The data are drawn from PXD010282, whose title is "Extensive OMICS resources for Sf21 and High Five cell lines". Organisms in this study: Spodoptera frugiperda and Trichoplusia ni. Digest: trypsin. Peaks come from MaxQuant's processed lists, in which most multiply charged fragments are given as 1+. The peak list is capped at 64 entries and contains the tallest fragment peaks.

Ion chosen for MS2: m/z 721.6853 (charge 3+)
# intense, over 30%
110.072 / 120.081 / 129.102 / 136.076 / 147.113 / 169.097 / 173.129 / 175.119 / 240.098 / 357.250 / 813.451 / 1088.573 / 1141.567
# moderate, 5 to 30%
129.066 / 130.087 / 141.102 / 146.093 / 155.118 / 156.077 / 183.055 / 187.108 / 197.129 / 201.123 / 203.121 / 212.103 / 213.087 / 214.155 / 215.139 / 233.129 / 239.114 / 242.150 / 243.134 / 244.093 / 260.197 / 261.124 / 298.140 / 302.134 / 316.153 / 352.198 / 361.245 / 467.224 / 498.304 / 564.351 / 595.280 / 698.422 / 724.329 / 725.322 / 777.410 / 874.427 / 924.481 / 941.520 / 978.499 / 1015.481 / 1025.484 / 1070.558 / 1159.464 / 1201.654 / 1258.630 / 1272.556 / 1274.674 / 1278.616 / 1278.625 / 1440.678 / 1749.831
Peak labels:
147.113  y1
260.197  y2
361.245  y3
498.304  y4
698.422  y6
813.451  y7
1088.573  y9
1274.674  y11
129.102  y1-H2O
130.087  y1-NH3
924.481  y8-NH3
1070.558  y9-H2O
239.114  b2-H2O
240.098  b2-NH3
352.198  b3-H2O
467.224  b4-H2O
595.280  b5-H2O
724.329  b6-H2O
298.140  int DSL-H2O
316.153  int DSL
110.072  Imm-H
120.081  Imm-F
Match: QQLDQEM[Oxidation]SVFQDSLHTLK
Estimated confidence: very high
Modifications: oxidation on M7; Elemental formula: C92H147N25O33S; Precursor error: +1.2 ppm; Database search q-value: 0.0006; From protein: Prefoldin subunit 5 (LOC118269996, A0A2H1W8K1); Protein positions: 30-47; Taxon: Spodoptera frugiperda; Measured neutral mass: 2162.034 Da